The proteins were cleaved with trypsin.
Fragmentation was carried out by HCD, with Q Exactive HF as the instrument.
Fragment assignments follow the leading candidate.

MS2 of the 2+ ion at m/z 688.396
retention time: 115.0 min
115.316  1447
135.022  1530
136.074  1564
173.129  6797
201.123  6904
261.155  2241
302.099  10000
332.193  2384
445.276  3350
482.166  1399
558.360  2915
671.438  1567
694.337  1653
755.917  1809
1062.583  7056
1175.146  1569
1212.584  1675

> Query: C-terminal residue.
Lysine (K).

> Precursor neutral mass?
1374.777 Da, i.e. (m/z − 1.00728) × 2.

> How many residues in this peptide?
Peptide length = 12 residues.

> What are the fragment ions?
y2 (261.155), y3 (332.193), y4 (445.276), y5 (558.360), y6 (671.438), y9 (1062.583), b2 (201.123), a2 (173.129)

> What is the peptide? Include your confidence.
LSIDEFILLANK
Assignment confidence: firm